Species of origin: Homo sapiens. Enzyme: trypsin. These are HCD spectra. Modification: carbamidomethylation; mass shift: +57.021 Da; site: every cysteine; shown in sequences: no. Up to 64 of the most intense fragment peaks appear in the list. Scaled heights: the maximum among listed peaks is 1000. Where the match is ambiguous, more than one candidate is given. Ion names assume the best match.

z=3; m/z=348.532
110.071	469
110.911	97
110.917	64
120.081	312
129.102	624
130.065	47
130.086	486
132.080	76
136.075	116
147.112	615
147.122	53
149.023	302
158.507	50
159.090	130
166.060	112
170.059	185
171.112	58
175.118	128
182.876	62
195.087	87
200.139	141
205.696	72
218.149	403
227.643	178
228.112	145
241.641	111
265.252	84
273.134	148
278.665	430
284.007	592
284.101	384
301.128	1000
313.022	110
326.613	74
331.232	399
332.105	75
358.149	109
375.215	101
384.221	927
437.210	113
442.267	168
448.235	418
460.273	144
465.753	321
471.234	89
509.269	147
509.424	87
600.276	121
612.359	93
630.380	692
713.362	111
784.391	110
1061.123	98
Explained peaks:
301.128,internal YH
384.221,y7^2+
630.380,y6
129.102,y1-18
147.112,y1
130.086,y1-17
110.071,Imm-H
218.149,y2
331.232,y3
465.753,y8^2+
442.267,y4-18
273.134,internal YH-28
460.273,y4
200.139,y2-18
136.075,Imm-Y
437.210,internal HGLE
713.362,b6
358.149,internal YHG
375.215,y7-18^2+
471.234,b4
195.087,internal HG
171.112,internal GL
Candidate: LYHGLELAK
ID confidence: near certain
Modified residues: none
Molecular formula: C49H78N12O13
Theoretical neutral mass: 1042.5811 Da
Protein's organism: Homo sapiens
Neutral mass: 1042.574 Da